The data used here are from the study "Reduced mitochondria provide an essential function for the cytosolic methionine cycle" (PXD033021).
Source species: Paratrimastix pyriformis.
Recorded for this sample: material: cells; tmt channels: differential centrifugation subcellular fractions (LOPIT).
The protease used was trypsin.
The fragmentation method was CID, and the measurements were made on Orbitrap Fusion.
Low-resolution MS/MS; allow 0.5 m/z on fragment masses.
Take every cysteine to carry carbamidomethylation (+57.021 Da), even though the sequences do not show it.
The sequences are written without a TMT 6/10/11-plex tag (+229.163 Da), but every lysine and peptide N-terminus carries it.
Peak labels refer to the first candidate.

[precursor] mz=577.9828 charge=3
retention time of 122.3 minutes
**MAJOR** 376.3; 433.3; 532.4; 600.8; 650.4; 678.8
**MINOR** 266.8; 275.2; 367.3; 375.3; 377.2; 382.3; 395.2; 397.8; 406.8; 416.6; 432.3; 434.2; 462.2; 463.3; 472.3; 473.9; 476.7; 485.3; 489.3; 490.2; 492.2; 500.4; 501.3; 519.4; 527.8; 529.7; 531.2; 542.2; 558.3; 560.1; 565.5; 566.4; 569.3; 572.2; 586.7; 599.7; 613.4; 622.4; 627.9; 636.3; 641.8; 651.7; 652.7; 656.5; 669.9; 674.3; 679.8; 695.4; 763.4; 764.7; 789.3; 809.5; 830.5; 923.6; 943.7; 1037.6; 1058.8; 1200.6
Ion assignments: 376.3 y1 +K, 433.3 y2 +G, 532.4 y3 +V, 266.8 y3(2+), 695.4 y4 +Y, 809.5 y5 +N, 485.3 y6(2+) +C, 763.4 b4, 923.6 b5 +C, 1037.6 b6 +N, 1200.6 b7 +Y, 600.8 b7(2+), 622.4 a3, 650.4 b3 or b8(2+), 678.8 b9(2+) or y9(2+), 434.2 y2 13C
Rank 1: FCLICNYVGK (very high)
Precursor mass error: +0.7 ppm
Protein: Replication factor C subunit 5 (PAPYR_3761, A0ABQ8ULH6)
Measured neutral mass: 1730.927 Da